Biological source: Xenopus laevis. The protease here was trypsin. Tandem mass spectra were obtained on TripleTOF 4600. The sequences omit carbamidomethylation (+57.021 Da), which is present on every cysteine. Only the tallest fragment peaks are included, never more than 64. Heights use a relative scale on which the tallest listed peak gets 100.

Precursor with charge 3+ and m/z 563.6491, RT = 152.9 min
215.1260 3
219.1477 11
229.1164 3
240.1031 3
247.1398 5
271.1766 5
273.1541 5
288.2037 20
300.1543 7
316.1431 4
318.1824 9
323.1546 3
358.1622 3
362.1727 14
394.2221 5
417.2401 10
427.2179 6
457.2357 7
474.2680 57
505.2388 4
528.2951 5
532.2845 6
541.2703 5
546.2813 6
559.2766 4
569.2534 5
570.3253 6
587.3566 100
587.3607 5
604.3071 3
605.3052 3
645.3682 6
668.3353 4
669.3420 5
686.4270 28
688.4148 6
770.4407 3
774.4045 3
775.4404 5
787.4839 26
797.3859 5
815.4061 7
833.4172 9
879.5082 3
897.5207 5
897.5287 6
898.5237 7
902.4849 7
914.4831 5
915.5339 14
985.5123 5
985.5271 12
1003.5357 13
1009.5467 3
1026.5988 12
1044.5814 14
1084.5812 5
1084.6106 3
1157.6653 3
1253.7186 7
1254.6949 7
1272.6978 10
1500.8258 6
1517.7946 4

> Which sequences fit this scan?
AVFVDLEQTVIGEIR
P(correct): 99%

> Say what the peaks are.
y(2)-NH3+ (271.18), y(2)+ (288.20), b(3)+ (318.18), int DLE (358.16), int FVD (362.17), y(4)-NH3+ (457.24), y(4)+ (474.27), b(5)+ (532.28), y(5)-NH3+ (570.33), y(5)+ (587.36), b(6)+ (645.37), y(6)+ (686.43), y(7)-NH3+ (770.44), b(7)+ (774.40), y(7)+ (787.48), y(8)-H2O+ (897.52), y(8)-NH3+ (898.52), b(8)+ (902.48), y(8)+ (915.53), b(9)-H2O+ (985.51), b(9)+ (1003.54), y(9)+ (1044.58), b(10)-H2O+ (1084.58), y(10)+ (1157.67), b(12)-H2O+ (1254.69), b(12)+ (1272.70), y(13)-H2O+ (1500.83)

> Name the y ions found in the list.
y2, y4, y5, y6, y7, y8, y9 and y10.

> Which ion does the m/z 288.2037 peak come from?
The peak at m/z 288.2037 is assigned to y(2)+, which represents the last 2 residues (IR), charge 1+.